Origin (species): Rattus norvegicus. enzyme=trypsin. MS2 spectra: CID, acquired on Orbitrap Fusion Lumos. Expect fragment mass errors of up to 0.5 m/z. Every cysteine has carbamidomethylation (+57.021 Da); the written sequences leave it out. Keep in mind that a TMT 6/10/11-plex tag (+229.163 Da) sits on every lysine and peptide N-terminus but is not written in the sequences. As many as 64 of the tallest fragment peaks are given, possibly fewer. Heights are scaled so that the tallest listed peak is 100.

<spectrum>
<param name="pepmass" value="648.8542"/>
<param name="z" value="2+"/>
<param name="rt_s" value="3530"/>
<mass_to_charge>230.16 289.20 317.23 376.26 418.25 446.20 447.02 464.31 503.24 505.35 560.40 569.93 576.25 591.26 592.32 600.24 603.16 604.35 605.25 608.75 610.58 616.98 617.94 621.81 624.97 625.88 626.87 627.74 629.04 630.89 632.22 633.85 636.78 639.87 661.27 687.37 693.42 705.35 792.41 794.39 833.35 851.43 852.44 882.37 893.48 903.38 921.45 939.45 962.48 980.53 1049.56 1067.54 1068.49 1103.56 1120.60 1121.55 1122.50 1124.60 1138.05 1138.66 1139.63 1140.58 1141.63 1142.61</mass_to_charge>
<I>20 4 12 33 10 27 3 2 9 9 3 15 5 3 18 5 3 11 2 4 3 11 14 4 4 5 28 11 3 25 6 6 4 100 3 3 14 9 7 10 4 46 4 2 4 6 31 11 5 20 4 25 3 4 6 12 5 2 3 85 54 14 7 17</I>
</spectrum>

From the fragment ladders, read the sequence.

A precursor at m/z 648.8542 with charge 2+ means a neutral mass of 1295.694 Da.

Reading from the C-terminal end, the y series starts at water plus a proton (19.018):
y1 376.26: +357.24 = K(+229.16)
y2 505.35: +129.09 = E
y3 592.32: +86.97 = S
y4 693.42: +101.10 = T
y5 794.39: +100.97 = T
y6 851.43: +57.04 = G
y7 980.53: +129.10 = E
Going from the last y ion to the whole peptide (MH+): 316.17 = S with the terminal +229.16

Reading from the N-terminal end, the b series starts at a proton (1.007):
b1 317.23: +316.22 = S with the terminal +229.16
b2 446.20: +128.97 = E
b3 503.24: +57.04 = G
b4 604.35: +101.11 = T
b5 705.35: +101.00 = T
b6 792.41: +87.06 = S
b7 921.45: +129.04 = E
Going from the last b ion to the whole peptide (MH+ minus water): 357.24 = K(+229.16)

Peptide match SEGTTSEK; calc. mass 1295.697 Da.

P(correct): 99%
Assigned peaks:
639.87	precursor-H2O++
851.43	y6
376.26	y1
921.45	b7
446.20	b2
980.53	y7
592.32	y3
693.42	y4
317.23	b1
604.35	b4
794.39	y5
418.25	a2
503.24	b3
705.35	b5
505.35	y2
792.41	b6
903.38	b7-H2O
962.48	y7-H2O
893.48	a7
852.44	y6 isotope
289.20	a1
447.02	b2 isotope
687.37	b5-H2O
605.25	b4 isotope